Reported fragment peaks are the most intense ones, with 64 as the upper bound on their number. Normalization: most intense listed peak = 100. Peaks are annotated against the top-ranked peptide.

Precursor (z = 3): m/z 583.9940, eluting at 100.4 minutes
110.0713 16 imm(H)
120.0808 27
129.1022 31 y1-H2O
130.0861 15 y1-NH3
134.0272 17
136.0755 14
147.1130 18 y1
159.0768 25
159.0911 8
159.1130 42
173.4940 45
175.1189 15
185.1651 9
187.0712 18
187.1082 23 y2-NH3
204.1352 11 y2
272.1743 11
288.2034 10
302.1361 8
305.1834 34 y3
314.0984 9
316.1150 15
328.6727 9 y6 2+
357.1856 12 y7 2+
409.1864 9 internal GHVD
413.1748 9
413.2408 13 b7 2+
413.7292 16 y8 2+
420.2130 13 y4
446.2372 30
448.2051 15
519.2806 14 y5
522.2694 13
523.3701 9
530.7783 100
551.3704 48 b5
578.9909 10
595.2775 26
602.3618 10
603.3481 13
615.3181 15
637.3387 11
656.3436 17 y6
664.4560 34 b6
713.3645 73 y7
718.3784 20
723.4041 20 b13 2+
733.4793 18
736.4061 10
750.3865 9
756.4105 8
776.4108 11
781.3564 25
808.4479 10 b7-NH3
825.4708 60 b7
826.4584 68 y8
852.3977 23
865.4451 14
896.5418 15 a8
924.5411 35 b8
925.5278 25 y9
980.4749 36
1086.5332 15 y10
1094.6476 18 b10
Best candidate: LRAPIIC[Carboxymethyl]VLGHVDTGK (prob. 99%)
Elemental formula: C77H132N22O22S
Mass error: -0.3 ppm
Bond coverage: 11 of 15
Observed mass: 1748.960 Da

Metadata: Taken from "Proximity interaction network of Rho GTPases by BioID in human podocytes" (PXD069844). Origin (species): Homo sapiens. Conditions of this sample: material: immortalized podocytes, streptavidin pulldown; treatment: BioID bait Cdc42; genotype: wild type. Digest: trypsin. Acquired on Orbitrap Fusion.